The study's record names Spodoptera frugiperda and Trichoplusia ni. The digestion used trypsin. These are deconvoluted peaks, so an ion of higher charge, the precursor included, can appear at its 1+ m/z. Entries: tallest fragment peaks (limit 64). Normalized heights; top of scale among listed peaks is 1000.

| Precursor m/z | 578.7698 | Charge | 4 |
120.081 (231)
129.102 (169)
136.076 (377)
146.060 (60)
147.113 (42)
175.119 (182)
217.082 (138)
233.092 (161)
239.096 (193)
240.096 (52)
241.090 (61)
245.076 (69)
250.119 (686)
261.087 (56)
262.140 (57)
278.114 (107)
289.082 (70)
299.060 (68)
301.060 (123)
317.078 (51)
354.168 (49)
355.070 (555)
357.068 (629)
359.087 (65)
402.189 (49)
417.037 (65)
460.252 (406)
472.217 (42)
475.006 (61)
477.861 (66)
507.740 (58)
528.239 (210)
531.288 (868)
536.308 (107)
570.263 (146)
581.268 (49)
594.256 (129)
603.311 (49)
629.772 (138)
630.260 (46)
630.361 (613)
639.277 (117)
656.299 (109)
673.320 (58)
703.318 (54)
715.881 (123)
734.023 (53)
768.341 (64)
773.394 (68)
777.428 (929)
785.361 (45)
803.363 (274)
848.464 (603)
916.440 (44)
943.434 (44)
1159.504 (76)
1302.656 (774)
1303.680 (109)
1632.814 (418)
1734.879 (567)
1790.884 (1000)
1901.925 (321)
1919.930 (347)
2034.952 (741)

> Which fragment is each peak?
175.119 [y1 +R], 460.252 [y4 +GID], 531.288 [y5 +A], 630.361 [y6 +V], 777.428 [y7 +F], 848.464 [y8 +A], 603.311 [y11++ +YGH], 1302.656 [y12 +P], 715.881 [y13++ +K], 773.394 [y14++ +D], 1632.814 [y15 +S], 1790.884 [y17 +GT], 1919.930 [y18 +E], 2034.952 [y19 +D], 278.114 [b2 +NY], 1901.925 [y18-H2O], 261.087 [b2-NH3], 250.119 [a2], 217.082 [internal-DE-CO], 245.076 [internal-DE], 120.081 [F immonium], 136.076 [Y immonium]

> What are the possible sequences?
NYDEGTSDKPYGHAFVAGIDR [firm, 99%]

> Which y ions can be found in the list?
y1, y4, y5, y6, y7, y8, y11, y12, y13, y14, y15, y17, y18 and y19.

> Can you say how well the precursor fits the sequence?
Error in ppm: -0.2 (calculated m/z 578.7699).

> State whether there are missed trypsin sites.
It has none.